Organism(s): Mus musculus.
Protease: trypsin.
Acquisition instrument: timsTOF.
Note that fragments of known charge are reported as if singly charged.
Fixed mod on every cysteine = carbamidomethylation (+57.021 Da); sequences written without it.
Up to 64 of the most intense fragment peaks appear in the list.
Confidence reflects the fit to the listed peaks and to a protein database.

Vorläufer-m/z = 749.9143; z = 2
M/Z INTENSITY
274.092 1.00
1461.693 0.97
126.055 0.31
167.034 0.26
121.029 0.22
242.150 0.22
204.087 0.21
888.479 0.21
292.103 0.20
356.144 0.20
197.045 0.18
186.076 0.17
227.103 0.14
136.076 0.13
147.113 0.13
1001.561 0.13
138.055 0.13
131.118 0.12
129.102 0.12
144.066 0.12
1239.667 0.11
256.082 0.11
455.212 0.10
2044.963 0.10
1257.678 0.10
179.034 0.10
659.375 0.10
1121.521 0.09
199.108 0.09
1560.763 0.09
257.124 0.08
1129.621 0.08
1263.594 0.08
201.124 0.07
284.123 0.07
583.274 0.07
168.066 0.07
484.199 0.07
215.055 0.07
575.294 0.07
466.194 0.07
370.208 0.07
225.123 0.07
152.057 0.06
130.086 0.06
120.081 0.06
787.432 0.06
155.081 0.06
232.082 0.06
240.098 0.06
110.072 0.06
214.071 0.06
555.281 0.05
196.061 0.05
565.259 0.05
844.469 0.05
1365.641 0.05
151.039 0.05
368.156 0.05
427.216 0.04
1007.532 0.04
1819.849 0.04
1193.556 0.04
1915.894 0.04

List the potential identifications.
LQQQLTQAQEALK
Confidence in the match: 99%

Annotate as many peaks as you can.
129.102 -> y1-H2O; 130.086 -> y1-NH3; 147.113 -> y1; 225.123 -> b2-NH3; 242.150 -> b2; 370.208 -> b3; 659.375 -> y6; 787.432 -> y7; 888.479 -> y8; 1001.561 -> y9; 1129.621 -> y10; 1239.667 -> y11-H2O; 1257.678 -> y11

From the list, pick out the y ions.
y1, y6, y7, y8, y9, y10 and y11.

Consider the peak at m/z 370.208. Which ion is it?
m/z 370.208 is b3: the first 3 residues (LQQ), charge 1+.